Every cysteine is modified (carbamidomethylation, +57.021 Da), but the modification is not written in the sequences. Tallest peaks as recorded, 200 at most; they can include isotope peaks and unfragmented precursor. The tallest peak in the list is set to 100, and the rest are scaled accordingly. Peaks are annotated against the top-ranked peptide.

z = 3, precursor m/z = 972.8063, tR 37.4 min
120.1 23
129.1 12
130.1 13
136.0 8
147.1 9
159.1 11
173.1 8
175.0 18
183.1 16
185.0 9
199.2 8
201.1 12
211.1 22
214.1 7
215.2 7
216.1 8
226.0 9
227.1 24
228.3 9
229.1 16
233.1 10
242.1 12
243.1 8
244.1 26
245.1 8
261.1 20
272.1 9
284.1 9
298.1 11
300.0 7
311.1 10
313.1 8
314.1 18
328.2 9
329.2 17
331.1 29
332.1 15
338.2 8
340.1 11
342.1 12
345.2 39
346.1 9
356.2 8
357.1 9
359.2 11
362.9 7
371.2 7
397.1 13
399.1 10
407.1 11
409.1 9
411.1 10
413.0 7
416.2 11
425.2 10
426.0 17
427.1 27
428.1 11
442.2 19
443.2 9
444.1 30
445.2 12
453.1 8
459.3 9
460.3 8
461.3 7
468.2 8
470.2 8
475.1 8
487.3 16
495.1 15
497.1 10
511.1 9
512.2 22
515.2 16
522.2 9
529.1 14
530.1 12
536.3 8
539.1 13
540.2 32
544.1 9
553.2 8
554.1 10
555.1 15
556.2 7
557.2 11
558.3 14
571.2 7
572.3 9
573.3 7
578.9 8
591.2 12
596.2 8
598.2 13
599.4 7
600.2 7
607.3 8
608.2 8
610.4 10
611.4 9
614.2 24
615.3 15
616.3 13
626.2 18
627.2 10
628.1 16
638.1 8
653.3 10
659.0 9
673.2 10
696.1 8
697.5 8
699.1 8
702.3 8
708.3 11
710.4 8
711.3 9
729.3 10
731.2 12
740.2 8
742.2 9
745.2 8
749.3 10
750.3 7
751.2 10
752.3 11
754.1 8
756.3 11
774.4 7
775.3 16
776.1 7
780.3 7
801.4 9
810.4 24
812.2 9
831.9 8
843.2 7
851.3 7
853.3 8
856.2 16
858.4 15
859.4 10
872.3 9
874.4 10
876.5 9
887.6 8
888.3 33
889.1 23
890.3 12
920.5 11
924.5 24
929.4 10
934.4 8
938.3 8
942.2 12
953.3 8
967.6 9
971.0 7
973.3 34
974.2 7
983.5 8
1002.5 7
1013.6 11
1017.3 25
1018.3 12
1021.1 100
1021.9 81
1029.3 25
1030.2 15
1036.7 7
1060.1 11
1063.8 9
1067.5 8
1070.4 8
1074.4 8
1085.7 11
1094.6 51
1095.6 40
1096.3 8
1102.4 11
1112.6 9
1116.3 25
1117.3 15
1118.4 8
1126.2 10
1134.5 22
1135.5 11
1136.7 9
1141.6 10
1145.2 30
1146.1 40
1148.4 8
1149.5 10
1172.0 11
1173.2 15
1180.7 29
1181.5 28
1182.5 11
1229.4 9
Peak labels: 175.0 y1 | 345.2 y3 | 591.2 y5 | 751.2 y6 | 888.3 y7 | 1017.3 y8 | 1116.3 y9 | 1229.4 y10 | 1021.1 y17(2+) | 1094.6 y18(2+) | 201.1 b2 | 329.2 b3 | 444.1 b4 | 557.2 b5 | 729.3 b7 | 442.2 y4-18 | 427.1 b4-17 | 540.2 b5-17 | 173.1 a2 or y3(2+) | 120.1 F immonium | 428.1 b4-17 isotope | 445.2 b4 isotope | 889.1 y7 isotope | 1018.3 y8 isotope | 1117.3 y9 isotope
Sequence: LSQDLATFPSEQLAWIVEHCMDGIR
Match confidence: 99%
Share of listed intensity explained: 22%
Bonds covered: 14 of 24
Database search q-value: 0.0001
Precursor neutral mass: 2915.397 Da

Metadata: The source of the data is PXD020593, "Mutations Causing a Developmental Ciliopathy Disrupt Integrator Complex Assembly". The study covers Drosophila melanogaster and Homo sapiens. Conditions of this sample: strain: S2. Digestion: trypsin. The data come from Orbitrap Fusion. MS2 resolution: low (0.5 m/z tolerance).